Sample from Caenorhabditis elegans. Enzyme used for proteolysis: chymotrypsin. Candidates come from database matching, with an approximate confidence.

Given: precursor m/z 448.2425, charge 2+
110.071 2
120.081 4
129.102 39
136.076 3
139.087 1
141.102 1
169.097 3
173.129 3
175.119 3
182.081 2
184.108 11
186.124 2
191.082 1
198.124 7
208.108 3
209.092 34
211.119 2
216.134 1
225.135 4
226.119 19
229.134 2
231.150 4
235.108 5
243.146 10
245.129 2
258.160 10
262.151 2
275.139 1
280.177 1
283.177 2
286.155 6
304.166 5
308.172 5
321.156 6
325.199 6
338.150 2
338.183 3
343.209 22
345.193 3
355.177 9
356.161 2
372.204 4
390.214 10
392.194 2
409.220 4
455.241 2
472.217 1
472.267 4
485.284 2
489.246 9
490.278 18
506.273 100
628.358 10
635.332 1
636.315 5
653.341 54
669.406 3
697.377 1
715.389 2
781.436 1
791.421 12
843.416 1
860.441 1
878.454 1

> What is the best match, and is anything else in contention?
NKFPARY, high, 99%

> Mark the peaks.
immonium F (120.081), immonium Y (136.076), int. PA-CO (141.102), int. PA (169.097), y1 (182.081), b2-H2O (225.135), b2-NH3 (226.119), b2 (243.146), y4-NH3 2+ (245.129), y2-NH3 (321.156), int. PAR (325.199), y2 (338.183), b3-H2O (372.204), b3 (390.214), y3-NH3 (392.194), y3 (409.220), int. FPAR (472.267), y4-NH3 (489.246), y4 (506.273), y5-NH3 (636.315), y5 (653.341), b6-NH3 (697.377), y6 (781.436)

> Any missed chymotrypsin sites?
No, none.

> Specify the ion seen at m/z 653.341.
At m/z 653.341 the ion is y5, which denotes the last 5 residues (FPARY), charge 1+.

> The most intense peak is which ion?
Assignment for m/z 506.273: y4, i.e. the last 4 residues (PARY), charge 1+.

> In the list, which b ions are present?
b2 and b3.